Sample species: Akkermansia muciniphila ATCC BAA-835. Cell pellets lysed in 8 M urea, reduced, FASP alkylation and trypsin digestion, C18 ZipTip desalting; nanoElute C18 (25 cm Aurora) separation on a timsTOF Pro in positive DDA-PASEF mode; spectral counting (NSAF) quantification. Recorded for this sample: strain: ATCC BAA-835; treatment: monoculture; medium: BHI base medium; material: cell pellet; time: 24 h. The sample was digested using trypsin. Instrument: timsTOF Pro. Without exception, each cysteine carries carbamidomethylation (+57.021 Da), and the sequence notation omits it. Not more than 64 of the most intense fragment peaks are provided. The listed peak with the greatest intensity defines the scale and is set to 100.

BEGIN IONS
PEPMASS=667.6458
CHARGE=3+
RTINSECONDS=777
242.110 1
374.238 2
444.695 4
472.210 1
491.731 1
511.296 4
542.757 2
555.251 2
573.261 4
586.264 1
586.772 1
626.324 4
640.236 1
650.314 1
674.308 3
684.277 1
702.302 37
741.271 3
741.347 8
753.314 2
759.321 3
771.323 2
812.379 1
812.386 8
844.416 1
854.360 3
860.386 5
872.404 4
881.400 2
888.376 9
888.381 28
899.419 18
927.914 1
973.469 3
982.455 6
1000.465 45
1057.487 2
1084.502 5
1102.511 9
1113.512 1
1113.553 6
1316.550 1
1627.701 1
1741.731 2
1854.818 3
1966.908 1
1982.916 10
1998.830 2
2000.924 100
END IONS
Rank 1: RGEETEWITSADDHNIK
Match probability: 0.99
Mods: none; Elemental formula: C84H129N25O32; Monoisotopic mass: 1999.9235 Da; Error: -4.0 ppm; Share of listed intensity explained: 85%; Backbone bonds with an ion: 13 of 16; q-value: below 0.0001; From protein: YbjN domain-containing protein (Amuc_1940, B2UNN7); Protein positions: 19-35; Measured neutral mass: 1999.916 Da
Peak identities: 2000.924 precursor; 1000.465 y9; 702.302 b6; 888.381 b7; 899.419 y8; 1102.511 b9; 812.386 y7; 741.347 y6; 1113.553 y10; 982.455 y9-H2O; 860.386 a7; 1084.502 b9-H2O; 573.261 b5; 511.296 y4; 626.324 y5; 444.695 b7++; 1854.818 b16; 674.308 a6; 542.757 b9-H2O++; 1741.731 b15; 555.251 b5-H2O; 374.238 y3; 881.400 y8-H2O; 472.210 b4; 650.314 y11++; 491.731 y9-H2O++; 927.914 b16++; 1627.701 b14